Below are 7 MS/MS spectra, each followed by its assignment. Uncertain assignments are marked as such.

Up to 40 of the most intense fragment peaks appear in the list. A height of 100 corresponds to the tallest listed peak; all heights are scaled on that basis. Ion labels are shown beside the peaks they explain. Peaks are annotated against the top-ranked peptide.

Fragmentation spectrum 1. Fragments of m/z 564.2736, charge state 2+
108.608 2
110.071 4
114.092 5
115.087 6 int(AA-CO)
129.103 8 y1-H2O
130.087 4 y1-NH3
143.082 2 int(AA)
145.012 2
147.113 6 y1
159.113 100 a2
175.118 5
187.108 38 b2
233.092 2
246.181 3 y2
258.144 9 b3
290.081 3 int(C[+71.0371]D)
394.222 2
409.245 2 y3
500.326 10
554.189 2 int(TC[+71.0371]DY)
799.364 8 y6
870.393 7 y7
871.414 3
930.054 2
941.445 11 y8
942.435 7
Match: SVAATC[+71.0371]DYVK
Certainty: fairly confident
Organism: Bacillus subtilis

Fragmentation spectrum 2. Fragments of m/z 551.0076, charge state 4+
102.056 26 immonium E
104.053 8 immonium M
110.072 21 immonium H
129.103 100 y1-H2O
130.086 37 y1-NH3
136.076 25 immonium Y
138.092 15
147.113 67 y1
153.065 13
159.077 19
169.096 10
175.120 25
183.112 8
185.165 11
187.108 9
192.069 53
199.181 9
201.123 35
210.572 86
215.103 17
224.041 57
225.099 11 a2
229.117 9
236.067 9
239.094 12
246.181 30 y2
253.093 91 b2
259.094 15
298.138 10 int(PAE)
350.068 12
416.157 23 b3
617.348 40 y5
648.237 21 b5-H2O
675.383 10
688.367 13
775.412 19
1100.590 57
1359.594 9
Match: DHYSYKPAETSM[Oxidation]SAEELVK
Certainty: fairly confident
Calculated monoisotopic mass: 2199.9994 Da; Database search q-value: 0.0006; Organism: Bacillus subtilis

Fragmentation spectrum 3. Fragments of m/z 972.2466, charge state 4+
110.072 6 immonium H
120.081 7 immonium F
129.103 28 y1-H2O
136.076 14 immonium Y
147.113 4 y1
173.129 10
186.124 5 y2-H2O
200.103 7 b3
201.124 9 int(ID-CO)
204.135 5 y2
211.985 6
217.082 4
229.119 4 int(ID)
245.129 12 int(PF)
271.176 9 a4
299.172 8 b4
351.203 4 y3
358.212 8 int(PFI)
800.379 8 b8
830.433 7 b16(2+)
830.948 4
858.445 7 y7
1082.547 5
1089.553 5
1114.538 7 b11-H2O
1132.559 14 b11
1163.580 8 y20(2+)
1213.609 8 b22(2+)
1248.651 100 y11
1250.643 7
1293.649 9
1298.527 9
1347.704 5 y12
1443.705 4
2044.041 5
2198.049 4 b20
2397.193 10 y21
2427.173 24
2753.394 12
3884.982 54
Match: AAGVKEEDFGKPFIAVC[+71.0371]NSYIDIVPGHVHLQEFGK
Certainty: fairly confident
Organism: Bacillus subtilis

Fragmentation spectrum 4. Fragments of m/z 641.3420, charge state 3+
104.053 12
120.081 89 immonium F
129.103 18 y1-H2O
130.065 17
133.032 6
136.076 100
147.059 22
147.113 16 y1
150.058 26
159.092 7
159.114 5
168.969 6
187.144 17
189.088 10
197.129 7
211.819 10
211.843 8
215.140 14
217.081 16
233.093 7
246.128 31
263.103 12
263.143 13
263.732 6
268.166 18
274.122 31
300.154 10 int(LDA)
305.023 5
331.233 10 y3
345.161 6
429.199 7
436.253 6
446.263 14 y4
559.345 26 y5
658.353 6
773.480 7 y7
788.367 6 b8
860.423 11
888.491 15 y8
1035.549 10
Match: DATKAVDSVFDTILDALK
Certainty: fairly confident
Calculated monoisotopic mass: 1921.0044 Da; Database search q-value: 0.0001; Organism: Bacillus subtilis

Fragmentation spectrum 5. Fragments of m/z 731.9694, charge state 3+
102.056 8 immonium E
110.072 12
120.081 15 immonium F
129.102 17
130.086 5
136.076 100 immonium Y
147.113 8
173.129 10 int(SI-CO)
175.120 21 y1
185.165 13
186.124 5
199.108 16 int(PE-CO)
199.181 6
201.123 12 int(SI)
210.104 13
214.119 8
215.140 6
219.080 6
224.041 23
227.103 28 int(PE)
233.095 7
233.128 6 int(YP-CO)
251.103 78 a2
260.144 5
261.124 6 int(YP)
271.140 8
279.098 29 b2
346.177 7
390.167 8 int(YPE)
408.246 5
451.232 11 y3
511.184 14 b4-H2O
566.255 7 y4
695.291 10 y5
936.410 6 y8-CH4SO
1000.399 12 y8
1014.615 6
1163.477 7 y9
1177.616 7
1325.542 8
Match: DYYSIYPEYGTM[Oxidation]EDFER
Certainty: fairly confident
Calculated monoisotopic mass: 2192.8885 Da; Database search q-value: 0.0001; Organism: Bacillus subtilis

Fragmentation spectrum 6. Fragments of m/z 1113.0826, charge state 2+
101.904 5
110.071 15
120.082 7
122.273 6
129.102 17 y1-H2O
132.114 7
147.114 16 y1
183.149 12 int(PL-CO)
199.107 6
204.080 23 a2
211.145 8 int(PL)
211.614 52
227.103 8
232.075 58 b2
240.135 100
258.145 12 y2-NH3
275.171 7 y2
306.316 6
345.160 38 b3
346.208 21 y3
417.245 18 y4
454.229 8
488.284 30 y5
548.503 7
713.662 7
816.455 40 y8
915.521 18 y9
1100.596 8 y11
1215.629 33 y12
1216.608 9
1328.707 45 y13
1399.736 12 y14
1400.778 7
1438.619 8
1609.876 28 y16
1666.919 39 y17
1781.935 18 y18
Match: GC[+71.0371]IVDGPLALDNAVSQIAAAQK
Certainty: fairly confident
Organism: Bacillus subtilis

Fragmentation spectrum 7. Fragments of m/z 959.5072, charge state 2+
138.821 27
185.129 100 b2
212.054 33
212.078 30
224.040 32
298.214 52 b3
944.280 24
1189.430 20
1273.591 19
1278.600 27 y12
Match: IALITGASSQGDIGTAIC[+71.0371]R
Certainty: tentative

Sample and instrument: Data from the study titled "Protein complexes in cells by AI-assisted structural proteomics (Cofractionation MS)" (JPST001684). This one is from Bacillus subtilis subsp. subtilis str. 168. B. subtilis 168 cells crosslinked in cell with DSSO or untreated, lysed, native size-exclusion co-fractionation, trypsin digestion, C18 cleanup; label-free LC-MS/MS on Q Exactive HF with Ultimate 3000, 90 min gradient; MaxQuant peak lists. The digest was prepared with trypsin.